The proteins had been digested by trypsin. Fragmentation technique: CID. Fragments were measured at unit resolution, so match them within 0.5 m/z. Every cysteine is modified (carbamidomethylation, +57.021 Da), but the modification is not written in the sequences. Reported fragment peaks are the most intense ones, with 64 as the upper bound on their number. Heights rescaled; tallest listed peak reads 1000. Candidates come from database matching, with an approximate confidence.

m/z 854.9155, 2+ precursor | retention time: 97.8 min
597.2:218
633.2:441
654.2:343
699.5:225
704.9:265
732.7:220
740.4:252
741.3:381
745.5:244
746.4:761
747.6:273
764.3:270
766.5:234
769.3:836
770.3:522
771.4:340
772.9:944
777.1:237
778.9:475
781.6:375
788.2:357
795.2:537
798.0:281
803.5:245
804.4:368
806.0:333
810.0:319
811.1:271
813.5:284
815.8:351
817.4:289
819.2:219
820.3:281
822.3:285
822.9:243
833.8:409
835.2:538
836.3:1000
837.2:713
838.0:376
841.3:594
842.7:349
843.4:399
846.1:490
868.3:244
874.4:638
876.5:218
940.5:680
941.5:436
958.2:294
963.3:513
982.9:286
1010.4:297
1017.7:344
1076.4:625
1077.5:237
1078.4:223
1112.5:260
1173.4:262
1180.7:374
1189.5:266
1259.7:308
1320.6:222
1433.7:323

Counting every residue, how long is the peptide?
A total of 14 residues.

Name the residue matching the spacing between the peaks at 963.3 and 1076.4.
With a residue mass of 113.1, leucine or isoleucine (L/I) matches the gap of 113.1.

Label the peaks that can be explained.
ion	m/z
y5	633.2
y6	764.3
y7	835.2
y8	963.3
y9	1076.4
y10	1189.5
y12	1433.7
b6	746.4
b7	874.4
b11	1320.6
b10-H2O	1173.4
prec-H2O^2	846.1
b6+i	747.6
y9+i	1077.5

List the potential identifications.
FQPFLLQAMDELQE [99%]